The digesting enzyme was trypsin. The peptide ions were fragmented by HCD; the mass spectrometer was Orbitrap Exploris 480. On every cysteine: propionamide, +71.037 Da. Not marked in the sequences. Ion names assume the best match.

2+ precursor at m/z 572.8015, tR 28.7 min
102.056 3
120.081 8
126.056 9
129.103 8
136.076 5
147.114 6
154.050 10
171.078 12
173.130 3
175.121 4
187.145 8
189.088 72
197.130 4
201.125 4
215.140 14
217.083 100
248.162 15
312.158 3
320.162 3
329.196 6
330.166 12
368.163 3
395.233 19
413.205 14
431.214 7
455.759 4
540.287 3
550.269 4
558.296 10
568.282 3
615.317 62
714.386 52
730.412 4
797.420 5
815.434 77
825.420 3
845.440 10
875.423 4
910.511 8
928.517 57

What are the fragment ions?
y1 147.114, y2 248.162, y3 395.233, y4 558.296, y5 615.317, y6 714.386, y7 815.434, y8 928.517, b2 217.083, b3 330.166, b4 431.214, y1-H2O 129.103, y4-H2O 540.287, y7-H2O 797.420, y8-H2O 910.511, y8-H2O++ 455.759, b3-H2O 312.158, b4-H2O 413.205, a2 189.088, int(TV-CO) 173.130, int(LT-CO) 187.145, int(LT-H2O) 197.130, int(TV) 201.125, int(LT) 215.140, int(VGY) 320.162, int(GYF) 368.163, imm E 102.056, imm F 120.081, imm Y 136.076

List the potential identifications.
{"SELTVGYFTK": "99%"}